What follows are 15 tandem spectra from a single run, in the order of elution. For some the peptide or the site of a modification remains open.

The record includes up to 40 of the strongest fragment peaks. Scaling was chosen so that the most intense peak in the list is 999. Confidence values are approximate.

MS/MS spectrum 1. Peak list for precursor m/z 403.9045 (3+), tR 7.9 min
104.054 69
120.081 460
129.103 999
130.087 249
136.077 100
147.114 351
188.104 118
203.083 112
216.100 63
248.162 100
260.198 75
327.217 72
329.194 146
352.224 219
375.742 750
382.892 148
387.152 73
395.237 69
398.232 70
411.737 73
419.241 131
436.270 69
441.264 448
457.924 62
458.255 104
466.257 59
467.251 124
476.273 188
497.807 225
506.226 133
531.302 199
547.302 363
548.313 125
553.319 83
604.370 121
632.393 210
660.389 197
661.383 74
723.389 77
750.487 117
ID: NTLMPPKRPR (confidence 80%); or anything else (confidence 20%)
Assigned peaks: 327.217 -> y5^2; 750.487 -> y6; 375.742 -> y6^2; 441.264 -> y7^2; 497.807 -> y8^2; 216.100 -> b2; 188.104 -> a2; 398.232 -> parent-NH3^3; 104.054 -> imm. M

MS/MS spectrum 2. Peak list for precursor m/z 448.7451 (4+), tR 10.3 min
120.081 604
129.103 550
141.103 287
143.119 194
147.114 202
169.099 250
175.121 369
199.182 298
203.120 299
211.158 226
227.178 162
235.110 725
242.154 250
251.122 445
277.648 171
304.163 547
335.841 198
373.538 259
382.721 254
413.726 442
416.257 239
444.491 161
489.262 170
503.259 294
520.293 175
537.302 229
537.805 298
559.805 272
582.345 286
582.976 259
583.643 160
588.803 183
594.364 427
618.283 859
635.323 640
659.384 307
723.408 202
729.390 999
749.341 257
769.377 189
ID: no reliable match

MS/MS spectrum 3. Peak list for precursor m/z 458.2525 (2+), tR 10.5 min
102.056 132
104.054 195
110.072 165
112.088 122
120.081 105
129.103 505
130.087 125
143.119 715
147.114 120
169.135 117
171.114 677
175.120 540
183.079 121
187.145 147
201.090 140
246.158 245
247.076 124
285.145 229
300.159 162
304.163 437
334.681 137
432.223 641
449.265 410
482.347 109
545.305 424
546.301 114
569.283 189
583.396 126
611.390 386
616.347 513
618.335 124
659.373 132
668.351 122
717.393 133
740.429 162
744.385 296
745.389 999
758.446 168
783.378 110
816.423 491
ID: VAEALGEAR (confidence 99%)
Bond coverage: 7 of 8
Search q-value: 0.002
Protein: Arginine dihydrolase ArgZ/ArgE-like C-terminal second subdomain domain-containing protein (C3Y92_20330, A0A4P6HQL0)
Protein positions: 46-54
Assigned peaks: 175.120 -> y1; 246.158 -> y2; 432.223 -> y4; 545.305 -> y5; 616.347 -> y6; 745.389 -> y7; 816.423 -> y8; 171.114 -> b2; 300.159 -> b3; 143.119 -> a2; 183.079 -> internal-AE-H2O; 201.090 -> internal-AE; 102.056 -> imm. E; 112.088 -> imm. R-NH3

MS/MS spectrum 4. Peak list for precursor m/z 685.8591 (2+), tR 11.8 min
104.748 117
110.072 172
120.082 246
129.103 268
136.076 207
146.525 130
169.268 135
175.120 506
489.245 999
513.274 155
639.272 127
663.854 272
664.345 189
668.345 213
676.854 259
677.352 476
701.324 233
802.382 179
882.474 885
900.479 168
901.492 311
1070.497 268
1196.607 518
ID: GLIERTPDAQDR (confidence 90%)
Bond coverage: 4 of 11
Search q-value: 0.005
Protein: MarR family transcriptional regulator (C3Y92_10620, A0A4P6HNM7)
Protein positions: 79-90
Assigned peaks: 175.120 -> y1; 489.245 -> y4; 701.324 -> y6; 802.382 -> y7; 882.474 -> b8; 1196.607 -> b11; 1070.497 -> y9-NH3; 676.854 -> parent-H2O^2; 677.352 -> parent-NH3^2

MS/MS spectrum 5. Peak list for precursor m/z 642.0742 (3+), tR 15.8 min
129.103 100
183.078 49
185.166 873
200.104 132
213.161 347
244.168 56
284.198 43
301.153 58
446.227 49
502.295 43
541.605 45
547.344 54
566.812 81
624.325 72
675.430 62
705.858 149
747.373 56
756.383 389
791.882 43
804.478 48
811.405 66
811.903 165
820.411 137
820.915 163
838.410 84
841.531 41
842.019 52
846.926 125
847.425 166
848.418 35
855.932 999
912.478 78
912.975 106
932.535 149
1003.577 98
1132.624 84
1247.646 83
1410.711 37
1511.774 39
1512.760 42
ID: not identified

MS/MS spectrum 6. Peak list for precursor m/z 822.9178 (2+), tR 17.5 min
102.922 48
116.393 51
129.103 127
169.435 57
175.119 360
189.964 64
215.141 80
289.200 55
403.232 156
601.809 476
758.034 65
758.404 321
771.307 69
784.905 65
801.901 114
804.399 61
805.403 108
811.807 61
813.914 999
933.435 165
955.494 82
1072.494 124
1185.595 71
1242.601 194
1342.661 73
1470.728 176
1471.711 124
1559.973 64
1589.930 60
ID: ELAELRENASEVER (confidence 98%)
Bond coverage: 7 of 13
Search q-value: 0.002
Protein: Cell shape-determining protein MreC (mreC, A0A4P6I4V6)
Protein positions: 41-54
Assigned peaks: 175.119 -> y1; 403.232 -> y3; 804.399 -> y7; 933.435 -> y8; 601.809 -> y10^2; 758.404 -> y13^2; 955.494 -> b8; 1242.601 -> b11; 1470.728 -> b13; 1072.494 -> y9-NH3; 1185.595 -> y10-NH3; 215.141 -> a2; 813.914 -> parent-H2O^2

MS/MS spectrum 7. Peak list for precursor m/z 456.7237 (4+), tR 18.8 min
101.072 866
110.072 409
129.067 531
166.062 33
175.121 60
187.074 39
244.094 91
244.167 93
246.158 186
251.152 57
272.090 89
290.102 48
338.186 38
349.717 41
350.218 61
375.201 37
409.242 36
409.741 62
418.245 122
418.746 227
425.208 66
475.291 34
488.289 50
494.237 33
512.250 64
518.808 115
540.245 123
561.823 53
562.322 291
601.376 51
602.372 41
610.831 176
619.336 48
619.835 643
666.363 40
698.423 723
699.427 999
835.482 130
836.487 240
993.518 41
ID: none found

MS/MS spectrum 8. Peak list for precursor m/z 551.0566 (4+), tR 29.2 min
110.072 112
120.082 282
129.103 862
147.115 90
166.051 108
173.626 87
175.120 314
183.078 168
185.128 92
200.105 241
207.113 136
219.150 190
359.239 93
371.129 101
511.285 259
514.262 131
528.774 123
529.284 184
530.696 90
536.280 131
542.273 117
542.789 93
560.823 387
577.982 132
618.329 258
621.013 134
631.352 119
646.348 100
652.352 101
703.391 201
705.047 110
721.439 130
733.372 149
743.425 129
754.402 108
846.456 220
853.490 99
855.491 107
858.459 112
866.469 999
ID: AQAAKPGATGIDVPAFFEVRR (confidence 90%)
Bond coverage: 7 of 20
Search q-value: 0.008
Protein: Uncharacterized protein (C3Y92_13425, A0A4P6HS49)
Protein positions: 894-914
Assigned peaks: 175.120 -> y1; 511.285 -> y8^2; 560.823 -> y9^2; 618.329 -> y10^2; 703.391 -> y12^2; 866.469 -> y16^2; 577.982 -> y16^3; 200.105 -> b2; 183.078 -> b2-NH3; 120.082 -> imm. F

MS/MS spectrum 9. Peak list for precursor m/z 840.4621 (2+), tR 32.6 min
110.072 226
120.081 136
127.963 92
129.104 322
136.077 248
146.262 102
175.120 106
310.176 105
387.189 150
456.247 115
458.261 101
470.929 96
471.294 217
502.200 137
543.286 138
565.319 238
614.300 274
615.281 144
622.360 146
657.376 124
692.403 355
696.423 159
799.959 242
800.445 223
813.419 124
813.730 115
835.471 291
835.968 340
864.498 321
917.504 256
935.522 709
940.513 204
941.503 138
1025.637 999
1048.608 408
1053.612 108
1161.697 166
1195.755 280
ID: EFGANLIATAPSVVYK (confidence 90%)
Bond coverage: 6 of 15
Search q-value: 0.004
Protein: Elongation factor 4 (lepA, A0A4P6HY67)
Protein positions: 360-375
Assigned peaks: 310.176 -> y2; 692.403 -> y6; 864.498 -> y8; 935.522 -> y9; 1048.608 -> y10; 1161.697 -> y11; 129.104 -> y1-H2O; 917.504 -> y9-H2O; 502.200 -> b5-NH3; 614.300 -> b6-H2O; 615.281 -> b6-NH3; 120.081 -> imm. F; 136.077 -> imm. Y

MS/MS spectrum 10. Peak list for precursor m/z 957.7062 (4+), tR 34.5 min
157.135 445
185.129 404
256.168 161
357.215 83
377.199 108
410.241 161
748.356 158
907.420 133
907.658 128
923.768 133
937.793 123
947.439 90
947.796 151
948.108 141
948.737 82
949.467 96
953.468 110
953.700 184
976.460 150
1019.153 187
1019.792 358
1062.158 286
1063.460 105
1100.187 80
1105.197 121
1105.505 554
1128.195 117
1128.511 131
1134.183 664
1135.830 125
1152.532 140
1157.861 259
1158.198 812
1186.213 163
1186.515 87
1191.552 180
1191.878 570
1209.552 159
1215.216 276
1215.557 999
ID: AIATASEEQSATSEEINRSIEDVNRVSMETSDAMR (confidence 90%)
Bond coverage: 11 of 34
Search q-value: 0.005
Protein: Methyl-accepting chemotaxis protein (C3Y92_15745, A0A4P6HPI9)
Protein positions: 684-718
Assigned peaks: 377.199 -> y3; 748.356 -> y13^2; 923.768 -> y24^3; 947.439 -> y25^3; 976.460 -> y26^3; 1019.153 -> y27^3; 1062.158 -> y28^3; 1134.183 -> y30^3; 1157.861 -> y31^3; 1191.552 -> y32^3; 1215.216 -> y33^3; 185.129 -> b2; 256.168 -> b3; 357.215 -> b4; 410.241 -> b5-H2O; 157.135 -> a2; 1158.198 -> y31^3 iso1; 1191.878 -> y32^3 iso1; 1215.557 -> y33^3 iso1

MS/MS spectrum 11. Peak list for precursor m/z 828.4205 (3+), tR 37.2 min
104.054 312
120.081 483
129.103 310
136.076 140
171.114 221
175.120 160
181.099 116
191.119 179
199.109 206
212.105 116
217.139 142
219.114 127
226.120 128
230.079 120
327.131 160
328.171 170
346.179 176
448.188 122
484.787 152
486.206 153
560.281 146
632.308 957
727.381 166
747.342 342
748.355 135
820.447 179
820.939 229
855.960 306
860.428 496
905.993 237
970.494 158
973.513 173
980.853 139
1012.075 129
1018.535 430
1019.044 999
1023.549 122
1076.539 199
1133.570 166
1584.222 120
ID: FANDPEVAWIDAADPVRAAEAVR (confidence 90%)
Bond coverage: 7 of 22
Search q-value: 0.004
Protein: Uncharacterized protein (C3Y92_14215, A0A4P6HNT0)
Protein positions: 103-125
Assigned peaks: 175.120 -> y1; 484.787 -> y9^2; 727.381 -> y14^2; 820.447 -> y15^2; 855.960 -> y16^2; 1018.535 -> y19^2; 219.114 -> b2; 448.188 -> b4; 191.119 -> a2; 327.131 -> internal-NDP; 120.081 -> imm. F; 1019.044 -> y19^2 iso1

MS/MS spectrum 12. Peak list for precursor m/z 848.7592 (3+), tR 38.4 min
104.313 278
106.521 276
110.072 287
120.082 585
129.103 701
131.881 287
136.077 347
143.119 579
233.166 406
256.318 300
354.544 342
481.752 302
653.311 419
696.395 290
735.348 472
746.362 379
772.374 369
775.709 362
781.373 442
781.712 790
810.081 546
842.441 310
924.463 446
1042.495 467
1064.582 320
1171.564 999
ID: LFNHLAHEVDEYMKHISGYGIA (confidence 50%); or anything else (confidence 50%)
Assigned peaks: 696.395 -> b6; 481.752 -> b8^2; 653.311 -> b11^2; 1171.564 -> b20^2; 233.166 -> a2; 110.072 -> imm. H; 120.082 -> imm. F; 136.077 -> imm. Y

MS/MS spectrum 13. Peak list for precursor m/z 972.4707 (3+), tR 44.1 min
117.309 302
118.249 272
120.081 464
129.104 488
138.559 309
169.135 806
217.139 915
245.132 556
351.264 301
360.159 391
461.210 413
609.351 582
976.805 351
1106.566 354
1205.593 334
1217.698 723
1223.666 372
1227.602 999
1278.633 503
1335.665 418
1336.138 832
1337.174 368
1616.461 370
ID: none found

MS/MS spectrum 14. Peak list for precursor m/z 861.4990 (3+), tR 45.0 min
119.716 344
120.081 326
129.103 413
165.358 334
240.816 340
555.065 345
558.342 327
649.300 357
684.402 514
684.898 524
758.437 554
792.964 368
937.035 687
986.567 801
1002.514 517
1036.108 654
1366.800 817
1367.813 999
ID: unidentified

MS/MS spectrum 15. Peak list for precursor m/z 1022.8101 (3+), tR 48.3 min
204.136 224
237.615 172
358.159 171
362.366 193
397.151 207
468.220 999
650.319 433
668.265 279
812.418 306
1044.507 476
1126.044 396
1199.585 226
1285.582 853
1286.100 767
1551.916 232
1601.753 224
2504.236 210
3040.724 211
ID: not identified

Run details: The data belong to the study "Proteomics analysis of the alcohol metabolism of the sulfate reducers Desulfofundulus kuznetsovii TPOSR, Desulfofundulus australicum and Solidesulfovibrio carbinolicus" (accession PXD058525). Sample conditions: material: cells; genotype: wild type; treatment: electron donor: ethanol; dose: 20 mM; medium: sulfate basal medium with cobalt and vitamin B12; time: mid-exponential phase. Proteins were digested with trypsin. The mass spectrometer used was Orbitrap Exploris 480, with HCD as the fragmentation method.